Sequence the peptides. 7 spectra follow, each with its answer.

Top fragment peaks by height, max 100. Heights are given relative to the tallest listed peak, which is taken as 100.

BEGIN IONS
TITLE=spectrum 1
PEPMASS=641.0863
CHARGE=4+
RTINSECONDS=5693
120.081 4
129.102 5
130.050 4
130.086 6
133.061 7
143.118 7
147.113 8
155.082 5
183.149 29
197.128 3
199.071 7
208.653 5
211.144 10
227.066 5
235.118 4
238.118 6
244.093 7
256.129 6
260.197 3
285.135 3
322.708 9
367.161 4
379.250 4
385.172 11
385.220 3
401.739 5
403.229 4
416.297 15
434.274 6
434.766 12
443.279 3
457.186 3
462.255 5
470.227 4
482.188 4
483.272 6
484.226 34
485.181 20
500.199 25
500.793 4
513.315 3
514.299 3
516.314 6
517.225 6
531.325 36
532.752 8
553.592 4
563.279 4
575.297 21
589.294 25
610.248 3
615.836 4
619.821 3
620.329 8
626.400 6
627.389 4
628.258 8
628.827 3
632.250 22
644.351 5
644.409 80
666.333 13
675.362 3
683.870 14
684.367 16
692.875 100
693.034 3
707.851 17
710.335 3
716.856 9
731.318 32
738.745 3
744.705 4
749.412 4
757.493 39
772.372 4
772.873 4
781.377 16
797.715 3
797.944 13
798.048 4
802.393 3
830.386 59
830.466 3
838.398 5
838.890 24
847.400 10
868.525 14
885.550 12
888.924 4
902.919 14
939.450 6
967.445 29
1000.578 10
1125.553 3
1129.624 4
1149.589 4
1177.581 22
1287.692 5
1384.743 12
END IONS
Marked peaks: y(1)+ +K 147.11, y(2)+ +L 260.20, y(3)+ +R 416.30, y(3)++ 208.65, y(4)+ +D 531.33, y(5)+ +I 644.41, y(5)++ 322.71, y(6)+ +L 757.49, y(6)++ 379.25, y(7)+ +Q 885.55, y(7)++ 443.28, y(8)+ +D 1000.58, y(8)++ 500.79, y(9)+ +E 1129.62, y(10)++ +T 615.84, y(11)+ +G 1287.69, y(11)++ 644.35, y(12)+ +P 1384.74, y(12)++ 692.88, y(12)+++ 462.26, y(13)++ +L 749.41, y(14)++ +P 797.94, y(19)+++ 738.75, b(1)+ +[+42.0106]-S 130.05, b(4)+ +SMH 485.18, b(5)+ +F 632.25, b(6)+ +V 731.32, b(7)+ +V 830.39, b(8)+ +H 967.45, b(8)++ 484.23, b(9)++ +P 532.75, b(10)+ +L 1177.58, b(10)++ 589.29, b(12)++ +PG 666.33, b(13)++ +T 716.86, b(14)++ +E 781.38, b(15)++ +D 838.89, b(16)++ +Q 902.92, y(1)-H2O+ 129.10, y(1)-NH3+ 130.09, y(4)-H2O+ 513.32, y(4)-NH3+ 514.30, y(5)-H2O+ 626.40, y(7)-NH3+ 868.53, y(7)-H2O++ 434.27, y(7)-NH3++ 434.77, y(12)-H2O++ 683.87, y(12)-NH3++ 684.37, b(2)-H2O+ 199.07, b(13)-H2O++ 707.85, b(14)-H2O++ 772.37, a(4)+ 457.19, a(7)+ 802.39, a(8)+ 939.45, a(10)+ 1149.59, internal PG 155.08, internal PL-CO 183.15, internal PL 211.14, internal HP 235.12, internal PGT-H2O 238.12, internal DQ 244.09, internal PGT 256.13, internal HF 285.14, internal PGTE 385.17, internal IDR 385.22, internal HFVV 483.27, internal PGTED 500.20, internal PGTEDQ 628.26, imm. F 120.08, b(14)-H2O++ iso1 772.87
Candidate peptides: {"[+42.0106]-SSMHFVVHPLPGTEDQLIDRLK": "confident, 99%"}

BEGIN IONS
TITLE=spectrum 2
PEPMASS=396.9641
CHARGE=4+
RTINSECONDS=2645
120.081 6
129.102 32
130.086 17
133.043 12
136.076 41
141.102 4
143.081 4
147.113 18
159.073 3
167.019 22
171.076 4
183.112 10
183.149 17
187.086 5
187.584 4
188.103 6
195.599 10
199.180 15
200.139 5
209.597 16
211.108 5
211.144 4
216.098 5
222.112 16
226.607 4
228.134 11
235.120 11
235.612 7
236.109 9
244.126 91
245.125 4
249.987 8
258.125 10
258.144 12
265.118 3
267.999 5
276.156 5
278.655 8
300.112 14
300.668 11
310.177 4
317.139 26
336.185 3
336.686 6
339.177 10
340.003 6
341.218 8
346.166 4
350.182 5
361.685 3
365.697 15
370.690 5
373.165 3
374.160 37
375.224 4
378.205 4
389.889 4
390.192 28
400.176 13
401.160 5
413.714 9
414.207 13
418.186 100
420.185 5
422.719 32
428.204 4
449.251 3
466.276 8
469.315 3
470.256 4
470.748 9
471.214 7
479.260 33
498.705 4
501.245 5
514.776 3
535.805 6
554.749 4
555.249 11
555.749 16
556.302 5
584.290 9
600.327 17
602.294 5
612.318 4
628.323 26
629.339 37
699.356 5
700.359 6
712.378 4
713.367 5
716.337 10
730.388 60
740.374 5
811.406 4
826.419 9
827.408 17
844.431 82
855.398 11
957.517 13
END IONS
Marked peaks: y(1)+ +K 147.11, y(2)+ +Y 310.18, y(3)+ +R 466.28, y(4)+ +Y 629.34, y(5)+ +T 730.39, y(5)++ 365.70, y(6)+ +N 844.43, y(6)++ 422.72, y(7)+ +I 957.52, y(7)++ 479.26, y(8)++ +I 535.81, y(9)+++ +P 389.89, b(2)+ +C[+57.0215]R 317.14, b(2)++ 159.07, b(3)+ +T 418.19, b(3)++ 209.60, b(4)++ +P 258.13, b(5)+ +I 628.32, y(1)-H2O+ 129.10, y(1)-NH3+ 130.09, y(3)-NH3+ 449.25, y(4)-NH3+ 612.32, y(5)-H2O+ 712.38, y(5)-NH3+ 713.37, y(6)-H2O+ 826.42, y(6)-NH3+ 827.41, y(6)-H2O++ 413.71, y(6)-NH3++ 414.21, y(7)-H2O++ 470.26, y(7)-NH3++ 470.75, b(2)-NH3+ 300.11, b(3)-H2O+ 400.18, b(3)-NH3+ 401.16, a(1)+ 133.04, a(3)+ 390.19, a(5)+ 600.33, internal PI-CO 183.15, internal NT-CO 188.10, internal IN-CO 200.14, internal PI 211.14, internal NT 216.10, internal IN 228.13, internal TY 265.12, internal IIN 341.22, imm. Y 136.08
Candidate peptides: {"C[+57.0215]RTPIINTYRYK": "confident, 99%"}

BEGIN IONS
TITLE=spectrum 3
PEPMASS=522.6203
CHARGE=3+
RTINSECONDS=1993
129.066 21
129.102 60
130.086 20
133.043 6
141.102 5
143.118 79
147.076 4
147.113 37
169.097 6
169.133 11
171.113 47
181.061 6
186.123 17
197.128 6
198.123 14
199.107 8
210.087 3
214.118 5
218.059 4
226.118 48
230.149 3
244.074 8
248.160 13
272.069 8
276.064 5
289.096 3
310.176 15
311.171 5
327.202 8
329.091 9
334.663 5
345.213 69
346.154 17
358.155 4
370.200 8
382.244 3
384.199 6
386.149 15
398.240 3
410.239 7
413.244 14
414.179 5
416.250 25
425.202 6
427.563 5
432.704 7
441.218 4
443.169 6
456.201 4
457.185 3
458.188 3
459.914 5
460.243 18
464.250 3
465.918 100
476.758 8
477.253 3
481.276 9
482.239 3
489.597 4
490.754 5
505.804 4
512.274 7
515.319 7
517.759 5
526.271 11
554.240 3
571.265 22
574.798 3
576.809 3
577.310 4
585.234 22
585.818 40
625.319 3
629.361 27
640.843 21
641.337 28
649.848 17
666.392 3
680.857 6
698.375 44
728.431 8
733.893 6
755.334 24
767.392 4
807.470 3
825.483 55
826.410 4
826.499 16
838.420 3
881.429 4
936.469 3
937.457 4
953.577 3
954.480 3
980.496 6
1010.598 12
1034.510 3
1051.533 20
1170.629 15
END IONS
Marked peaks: y(1)+ +K 147.11, y(2)+ +T 248.16, y(3)+ +P 345.21, y(4)+ +A 416.25, y(5)+ +V 515.32, y(6)+ +N 629.36, y(7)+ +V 728.43, y(8)+ +P 825.48, y(8)++ 413.24, y(9)+ +K 953.58, y(10)+ +G 1010.60, y(10)++ 505.80, y(11)+ +C[+57.0215] 1170.63, y(11)++ 585.82, y(12)++ +Q 649.85, y(13)++ +P 698.38, y(13)+++ 465.92, y(14)++ +A 733.89, y(14)+++ 489.60, b(2)+ +VA 171.11, b(8)+ 838.42, b(10)+ +VN 1051.53, b(10)++ 526.27, y(1)-H2O+ 129.10, y(1)-NH3+ 130.09, y(2)-H2O+ 230.15, y(3)-H2O+ 327.20, y(4)-H2O+ 398.24, y(8)-H2O+ 807.47, y(11)-H2O++ 576.81, y(11)-NH3++ 577.31, y(12)-H2O++ 640.84, y(12)-NH3++ 641.34, b(9)-H2O++ 460.24, b(10)-NH3+ 1034.51, b(10)-NH3++ 517.76, a(2)+ 143.12, internal AP-CO 141.10, internal AP 169.10, internal PV-CO 169.13, internal GK 186.12, internal PV 197.13, internal PQ-CO 198.12, internal PT 199.11, internal VN 214.12, internal C[+57.0215]G 218.06, internal PQ 226.12, internal QC[+57.0215] 289.10, internal PVN 311.17, internal C[+57.0215]GK 346.15, internal GKPV 382.24, internal PQC[+57.0215] 386.15, internal PVNV 410.24, internal PQC[+57.0215]G 443.17, internal APQC[+57.0215] 457.19, internal PVNVA 481.28, internal PQC[+57.0215]GK 571.27, imm. C(cam) 133.04
Candidate peptides: {"VAPQC[+57.0215]GKPVNVAPTK": "confident, 99%"}

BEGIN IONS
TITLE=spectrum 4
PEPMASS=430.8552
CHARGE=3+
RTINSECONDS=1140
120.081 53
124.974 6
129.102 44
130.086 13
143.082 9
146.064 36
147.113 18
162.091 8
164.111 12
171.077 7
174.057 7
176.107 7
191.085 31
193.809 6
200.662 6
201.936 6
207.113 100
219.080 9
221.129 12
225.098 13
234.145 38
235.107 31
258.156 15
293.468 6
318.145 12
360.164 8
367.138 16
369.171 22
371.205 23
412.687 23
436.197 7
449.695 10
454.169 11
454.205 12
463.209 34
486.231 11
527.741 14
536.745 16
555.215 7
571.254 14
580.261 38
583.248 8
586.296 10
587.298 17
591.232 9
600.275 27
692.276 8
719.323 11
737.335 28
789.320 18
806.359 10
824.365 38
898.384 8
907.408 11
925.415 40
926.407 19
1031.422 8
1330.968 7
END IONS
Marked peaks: y(1)+ +K 147.11, y(2)+ +S 234.15, y(3)+ +H 371.21, y(4)+ +D 486.23, y(5)+ +N 600.28, y(6)+ +H 737.34, y(6)++ 369.17, y(7)+ +S 824.37, y(7)++ 412.69, y(8)+ +T 925.42, y(8)++ 463.21, y(9)++ +F 536.75, y(10)++ +S 580.26, b(2)+ +MS 219.08, y(1)-H2O+ 129.10, y(1)-NH3+ 130.09, y(4)-NH3++ 235.11, y(5)-NH3+ 583.25, y(6)-H2O+ 719.32, y(6)-H2O++ 360.16, y(7)-H2O+ 806.36, y(8)-H2O+ 907.41, y(8)-H2O++ 454.21, y(9)-H2O++ 527.74, y(10)-H2O++ 571.25, a(2)+ 191.09, internal SH 225.10, internal HND 367.14, internal SHND 454.17, imm. F 120.08
Candidate peptides: {"MSFTSHNDHSK": "confident, 99%"}

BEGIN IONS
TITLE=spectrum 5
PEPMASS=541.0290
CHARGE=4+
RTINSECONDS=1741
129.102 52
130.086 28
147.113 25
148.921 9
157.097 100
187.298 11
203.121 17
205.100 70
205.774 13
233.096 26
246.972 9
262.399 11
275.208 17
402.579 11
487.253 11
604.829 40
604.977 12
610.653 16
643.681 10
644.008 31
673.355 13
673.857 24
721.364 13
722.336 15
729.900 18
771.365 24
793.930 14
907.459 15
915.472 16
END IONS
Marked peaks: y(1)+ +K 147.11, y(2)+ +K 275.21, y(10)++ 604.83, y(11)++ +H 673.36, y(12)++ +L 729.90, y(13)++ +Q 793.93, y(15)++ +DQ 915.47, y(15)+++ 610.65, b(2)+ +TM 233.10, y(1)-H2O+ 129.10, y(1)-NH3+ 130.09, a(2)+ 205.10
Candidate peptides: {"TMVDQQLHPNRHSDNIKK": "fairly confident, 90%"}

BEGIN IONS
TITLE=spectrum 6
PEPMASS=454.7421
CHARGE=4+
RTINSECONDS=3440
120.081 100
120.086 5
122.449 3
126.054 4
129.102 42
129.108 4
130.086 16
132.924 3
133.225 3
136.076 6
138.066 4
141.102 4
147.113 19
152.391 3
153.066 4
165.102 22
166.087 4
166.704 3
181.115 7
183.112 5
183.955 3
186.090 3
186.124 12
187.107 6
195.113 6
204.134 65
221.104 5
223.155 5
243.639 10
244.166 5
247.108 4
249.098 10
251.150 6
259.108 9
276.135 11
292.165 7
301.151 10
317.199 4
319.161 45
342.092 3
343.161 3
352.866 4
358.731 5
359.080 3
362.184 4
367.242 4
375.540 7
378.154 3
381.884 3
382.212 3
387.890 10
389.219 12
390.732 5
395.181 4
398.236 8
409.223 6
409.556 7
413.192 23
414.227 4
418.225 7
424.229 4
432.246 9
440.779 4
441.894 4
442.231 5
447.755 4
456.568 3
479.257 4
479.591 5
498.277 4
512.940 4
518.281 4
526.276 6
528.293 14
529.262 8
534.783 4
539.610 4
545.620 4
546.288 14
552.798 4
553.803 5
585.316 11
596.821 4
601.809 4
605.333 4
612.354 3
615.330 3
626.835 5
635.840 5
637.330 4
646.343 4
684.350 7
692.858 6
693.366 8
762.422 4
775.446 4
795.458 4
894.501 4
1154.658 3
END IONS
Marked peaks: y(1)+ +K 147.11, y(2)+ +G 204.13, y(3)+ +D 319.16, y(4)+ +I 432.25, y(5)+ +N 546.29, b(2)+ +FQ 276.14, b(3)+ +H 413.19, b(4)+ +I 526.28, b(6)+ +LR 795.46, b(6)++ 398.24, b(8)++ +IM[+15.9949] 528.29, b(9)++ +N 585.32, b(10)++ +T 635.84, b(10)+++ 424.23, b(11)++ +N 692.86, y(1)-H2O+ 129.10, y(1)-NH3+ 130.09, y(2)-H2O+ 186.12, y(2)-NH3+ 187.11, y(3)-H2O+ 301.15, y(5)-NH3+ 529.26, y(11)-NH3++ 637.33, b(2)-NH3+ 259.11, b(3)-H2O+ 395.18, b(10)-H2O++ 626.84, b(11)-NH3++ 684.35, internal HI-CO 223.16, internal HI 251.15, internal NID 343.16, imm. F 120.08, b(11)++ iso1 693.37
Candidate peptides: {"FQHILRIM[+15.9949]NTNIDGK": "confident, 99%"}

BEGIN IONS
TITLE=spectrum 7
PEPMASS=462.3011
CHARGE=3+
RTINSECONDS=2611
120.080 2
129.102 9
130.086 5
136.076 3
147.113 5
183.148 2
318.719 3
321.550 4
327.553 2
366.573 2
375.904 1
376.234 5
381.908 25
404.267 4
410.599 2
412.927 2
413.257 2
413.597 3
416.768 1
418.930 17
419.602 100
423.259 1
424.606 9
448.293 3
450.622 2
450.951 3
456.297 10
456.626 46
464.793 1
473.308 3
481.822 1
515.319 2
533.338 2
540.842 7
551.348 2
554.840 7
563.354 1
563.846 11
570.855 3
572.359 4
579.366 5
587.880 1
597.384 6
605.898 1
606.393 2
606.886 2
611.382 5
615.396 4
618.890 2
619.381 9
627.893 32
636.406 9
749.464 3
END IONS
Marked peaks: y(1)+ +K 147.11, y(3)+ +YL 423.26, y(4)+ +R 579.37, y(6)+ +AV 749.46, y(9)++ +LRR 587.88, y(10)++ +P 636.41, y(10)+++ 424.61, b(5)++ 318.72, b(8)++ +AVR 481.82, b(9)++ +Y 563.35, y(1)-H2O+ 129.10, y(1)-NH3+ 130.09, y(10)-NH3++ 627.89, b(8)-NH3++ 473.31, b(9)-NH3++ 554.84, b(10)-NH3++ 611.38, a(2)+ 183.15, p-H2O+++ 456.30, p-NH3+++ 456.63, imm. Y 136.08
Candidate peptides: {"LPLRRAVRYLK": "confident, 99%"}

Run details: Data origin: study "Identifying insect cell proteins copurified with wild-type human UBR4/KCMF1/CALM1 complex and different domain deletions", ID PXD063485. Source species: Trichoplusia ni. Conditions of this sample: strain: High Five cells; material: purified recombinant human UBR4/KCMF1/CALM1 complex with copurified insect proteins; extract: HisTrap affinity and size-exclusion purification. The proteins were cleaved with trypsin. Fragmentation was carried out by HCD, with Orbitrap Exploris 480 as the instrument.